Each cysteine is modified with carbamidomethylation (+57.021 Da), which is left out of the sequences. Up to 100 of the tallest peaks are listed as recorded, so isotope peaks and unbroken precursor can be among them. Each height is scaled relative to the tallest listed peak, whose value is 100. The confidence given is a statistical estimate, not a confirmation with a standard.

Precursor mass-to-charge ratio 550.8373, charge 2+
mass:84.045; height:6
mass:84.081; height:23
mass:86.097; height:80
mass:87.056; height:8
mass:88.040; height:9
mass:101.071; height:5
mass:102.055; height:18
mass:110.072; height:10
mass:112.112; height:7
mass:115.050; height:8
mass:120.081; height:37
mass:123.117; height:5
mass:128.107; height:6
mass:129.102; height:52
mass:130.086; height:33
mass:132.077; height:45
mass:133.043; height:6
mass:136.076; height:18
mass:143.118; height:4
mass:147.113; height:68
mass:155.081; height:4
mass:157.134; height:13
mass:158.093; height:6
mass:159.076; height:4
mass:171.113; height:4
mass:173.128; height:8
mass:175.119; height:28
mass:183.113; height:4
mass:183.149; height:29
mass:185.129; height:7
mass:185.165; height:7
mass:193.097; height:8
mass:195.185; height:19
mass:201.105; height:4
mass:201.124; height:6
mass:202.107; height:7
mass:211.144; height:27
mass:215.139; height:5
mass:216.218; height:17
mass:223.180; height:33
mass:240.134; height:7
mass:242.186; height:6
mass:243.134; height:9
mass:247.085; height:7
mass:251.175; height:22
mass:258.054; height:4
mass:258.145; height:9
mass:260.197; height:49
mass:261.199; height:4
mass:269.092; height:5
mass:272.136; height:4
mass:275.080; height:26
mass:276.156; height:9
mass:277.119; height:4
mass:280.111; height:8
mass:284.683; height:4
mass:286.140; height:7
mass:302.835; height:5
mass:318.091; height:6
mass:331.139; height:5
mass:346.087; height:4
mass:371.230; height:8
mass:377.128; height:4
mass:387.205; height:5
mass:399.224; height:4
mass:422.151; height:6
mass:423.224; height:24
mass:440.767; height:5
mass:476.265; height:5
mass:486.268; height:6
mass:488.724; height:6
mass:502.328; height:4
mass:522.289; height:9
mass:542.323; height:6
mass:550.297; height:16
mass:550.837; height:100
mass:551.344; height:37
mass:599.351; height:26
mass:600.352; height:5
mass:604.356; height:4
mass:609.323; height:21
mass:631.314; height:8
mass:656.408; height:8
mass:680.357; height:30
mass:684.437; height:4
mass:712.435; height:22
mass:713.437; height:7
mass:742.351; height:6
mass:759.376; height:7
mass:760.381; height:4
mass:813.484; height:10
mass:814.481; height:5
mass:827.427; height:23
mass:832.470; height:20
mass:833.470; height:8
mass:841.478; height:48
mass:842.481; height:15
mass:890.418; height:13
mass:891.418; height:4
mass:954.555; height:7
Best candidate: SRLELLELK
Assignment confidence: near certain
Competing matches: nothing close
Mods: none
Share of listed intensity explained: 42%
Backbone bonds with an ion: 5 of 8
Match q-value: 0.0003
Taxon: Mus musculus
Measured neutral mass: 1099.660 Da
Marked peaks: 84.045 = imm. E-H2O, 84.081 = imm. K-NH3, 86.097 = imm. L/I, 102.055 = imm. E, 129.102 = y1-H2O+, 130.086 = y1-NH3+, 147.113 = y1+, 242.186 = y2-H2O+, 260.197 = y2+, 261.199 = y2+ iso1, 371.230 = y3-H2O+, 486.268 = b4+, 502.328 = y4+, 542.323 = precursor-NH3++, 550.837 = precursor++, 599.351 = b5+, 600.352 = b5+ iso1, 684.437 = a6+, 712.435 = b6+, 713.437 = b6+ iso1, 813.484 = a7+, 814.481 = a7+ iso1, 841.478 = b7+, 842.481 = b7+ iso1, 954.555 = b8+
Probably co-isolated: NCFASVFEK [z=2] - 275.080 = b2+, 276.156 = y2+, 422.151 = b3+, 423.224 = y3+, 522.289 = y4+, 609.323 = y5+, 680.357 = y6+, 827.427 = y7+

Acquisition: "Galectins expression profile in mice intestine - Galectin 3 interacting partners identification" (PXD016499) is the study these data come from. The sample analysed here came from Mus musculus. The sample: strain: C57BL/6; material: jejunum enterocytes. Proteolysis was carried out with trypsin. MS2 fragmentation method: HCD.